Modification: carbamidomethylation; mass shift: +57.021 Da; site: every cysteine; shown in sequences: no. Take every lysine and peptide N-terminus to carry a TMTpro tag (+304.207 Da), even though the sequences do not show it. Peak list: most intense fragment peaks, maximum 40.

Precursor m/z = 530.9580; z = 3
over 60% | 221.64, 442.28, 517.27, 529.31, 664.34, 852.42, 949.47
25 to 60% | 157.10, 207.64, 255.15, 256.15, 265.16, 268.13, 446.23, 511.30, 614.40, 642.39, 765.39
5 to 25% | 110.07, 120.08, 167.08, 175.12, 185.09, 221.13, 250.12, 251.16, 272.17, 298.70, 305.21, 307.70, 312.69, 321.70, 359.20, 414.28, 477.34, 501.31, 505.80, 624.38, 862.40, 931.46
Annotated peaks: 175.12 -> y1 +R, 272.17 -> y2 +P, 359.20 -> y3 +S, 446.23 -> y4 +S, 517.27 -> y5 +A, 664.34 -> y6 +F, 765.39 -> y7 +T, 852.42 -> y8 +S, 949.47 -> y9 +P, 442.28 -> b1 +H, 221.64 -> b1++, 529.31 -> b2 +S, 265.16 -> b2++, 642.39 -> b3 +L, 321.70 -> b3++, 255.15 -> y2-NH3, 931.46 -> y9-H2O, 511.30 -> b2-H2O, 256.15 -> b2-H2O++, 624.38 -> b3-H2O, 312.69 -> b3-H2O++, 414.28 -> a1, 501.31 -> a2, 614.40 -> a3, 157.10 -> int PS-CO, 167.08 -> int PS-H2O, 185.09 -> int PS, 110.07 -> immonium H, 120.08 -> immonium F, 305.21 -> whole tag
Sequence: HSLPSTFASSPR (0.99)
Mods: only the fixed ones; Formula: C64[13C]7H112N18[15N]2O21; Monoisotopic mass: 1589.8486 Da; Bonds covered: 11 of 11; Organism: Homo sapiens; Neutral mass: 1589.852 Da

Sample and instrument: Taxonomy: Homo sapiens. Conditions of this sample: material: cells. The digesting enzyme was trypsin. Fragmentation technique: HCD.